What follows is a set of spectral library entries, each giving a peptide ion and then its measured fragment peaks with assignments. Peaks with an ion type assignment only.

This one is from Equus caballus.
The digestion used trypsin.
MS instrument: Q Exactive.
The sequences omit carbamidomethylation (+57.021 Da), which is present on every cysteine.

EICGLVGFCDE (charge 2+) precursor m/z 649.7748
130.050 | 20 (y1-H2O+)
133.043 | 100 (imm C(cam))
148.061 | 38 (y1+)
215.139 | 25 (a2+)
225.124 | 7 (b2-H2O+)
243.134 | 9 (b2+)
245.077 | 16 (y2-H2O+)
263.088 | 40 (y2+)
270.182 | 29 (int(GLV))
304.166 | 6 (int(VGF))
331.144 | 66 (int(ICG))
365.129 | 15 (int(GFC))
385.154 | 21 (b3-H2O+)
403.165 | 5 (b3+)
405.107 | 17 (y3-H2O+)
423.117 | 36 (y3+)
430.212 | 13 (int(CGLV))
442.176 | 35 (b4-H2O+)
460.186 | 26 (b4+)
545.277 | 10 (a5+)
555.260 | 6 (b5-H2O+)
573.269 | 8 (b5+)
How sure: very strong

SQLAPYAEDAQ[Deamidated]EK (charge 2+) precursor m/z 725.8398
130.086 | 2 (y1-NH3+)
136.076 | 8 (imm Y)
147.113 | 7 (y1+)
199.072 | 9 (b2-NH3+)
216.098 | 100 (b2+)
233.129 | 9 (int(PY-CO))
261.124 | 5 (int(PY))
276.155 | 4 (y2+)
311.172 | 2 (b3-H2O+)
329.182 | 31 (b3+)
332.161 | 6 (int(APY))
461.203 | 5 (int(PYAE))
476.235 | 7 (y4+)
576.229 | 6 (int(PYAED))
591.262 | 4 (y5+)
791.342 | 4 (y7+)
1051.459 | 14 (y9+)
1122.495 | 5 (y10+)
How sure: very strong

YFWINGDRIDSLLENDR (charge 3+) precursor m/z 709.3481
136.076 | 100 (imm Y)
158.093 | 5 (y1-NH3+)
159.092 | 66 (imm W)
175.119 | 40 (y1+)
283.144 | 55 (a2+)
311.140 | 13 (b2+)
334.156 | 4 (int(FW))
404.189 | 8 (y3+)
481.235 | 13 (y8++)
497.218 | 5 (b3+)
533.233 | 6 (y4+)
646.319 | 8 (y5+)
758.871 | 5 (y13++)
846.435 | 13 (y7+)
961.457 | 6 (y8+)
1815.891 | 6 (y15+)
How sure: very strong